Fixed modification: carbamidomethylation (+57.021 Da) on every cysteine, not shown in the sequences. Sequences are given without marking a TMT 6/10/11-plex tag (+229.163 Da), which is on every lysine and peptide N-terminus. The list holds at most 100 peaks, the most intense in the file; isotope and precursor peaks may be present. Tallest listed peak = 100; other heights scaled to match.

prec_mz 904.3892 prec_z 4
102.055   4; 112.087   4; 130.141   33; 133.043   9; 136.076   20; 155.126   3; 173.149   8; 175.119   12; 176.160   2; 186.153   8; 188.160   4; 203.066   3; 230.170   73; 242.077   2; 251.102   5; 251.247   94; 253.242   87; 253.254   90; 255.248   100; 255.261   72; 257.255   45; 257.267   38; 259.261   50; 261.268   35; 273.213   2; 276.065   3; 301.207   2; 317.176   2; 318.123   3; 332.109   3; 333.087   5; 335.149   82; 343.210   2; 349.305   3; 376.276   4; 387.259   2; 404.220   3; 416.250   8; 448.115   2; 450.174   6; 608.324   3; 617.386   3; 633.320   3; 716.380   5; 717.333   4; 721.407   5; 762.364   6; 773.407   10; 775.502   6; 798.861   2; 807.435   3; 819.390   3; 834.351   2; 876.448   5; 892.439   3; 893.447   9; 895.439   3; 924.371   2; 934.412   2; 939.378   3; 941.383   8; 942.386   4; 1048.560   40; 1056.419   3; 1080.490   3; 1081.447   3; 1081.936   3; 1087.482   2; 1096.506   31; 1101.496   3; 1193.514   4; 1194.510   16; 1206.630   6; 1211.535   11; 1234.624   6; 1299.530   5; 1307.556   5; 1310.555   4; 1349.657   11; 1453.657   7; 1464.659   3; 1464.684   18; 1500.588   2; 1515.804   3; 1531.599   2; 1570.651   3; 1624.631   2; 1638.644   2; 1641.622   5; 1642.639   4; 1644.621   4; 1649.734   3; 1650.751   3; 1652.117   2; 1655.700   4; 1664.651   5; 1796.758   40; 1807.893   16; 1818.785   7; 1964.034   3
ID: WKCDGEDDCGDYSDEIDCEKDCR (99%)
Modifications: only the fixed ones; Chemical formula: C138[13C]12H227N36[15N]3O56S4; Backbone bonds with an ion: 14 of 22; Organism: Mytilus galloprovincialis; Observed mass: 3613.528 Da
Matched peaks: 102.055 imm(E) | 112.087 imm(R-NH3) | 130.141 tag reporter | 133.043 imm(C(cam)) | 136.076 imm(Y) | 175.119 y1 | 230.170 whole tag | 318.123 y2-NH3 | 332.109 int SDE | 333.087 int CDG | 335.149 y2 | 387.259 b2^2 | 404.220 y4^2 | 416.250 b1 | 448.115 int DDCG | 450.174 y3 | 633.320 int KCD | 762.364 int DCEK | 807.435 y4 | 1048.560 b4 | 1081.447 b14^2 | 1096.506 y6 | 1193.514 y7-H2O | 1194.510 y7-NH3 | 1206.630 a6 | 1211.535 y7 | 1234.624 b6 | 1349.657 b7 | 1453.657 y9 | 1464.684 b8 | 1796.758 b11 | 1818.785 y12

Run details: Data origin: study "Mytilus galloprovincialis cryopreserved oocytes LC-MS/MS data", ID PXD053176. Biological source: Mytilus galloprovincialis. Conditions of this sample: material: oocytes; multiplexed conditions: seawater control, DMSO 1.5 M, ethylene glycol 1.5 M, each cryoprotectant with flash freezing or monitored slow freezing; fraction: 3. Proteolysis: trypsin. Note that the instrument was LTQ Orbitrap Elite.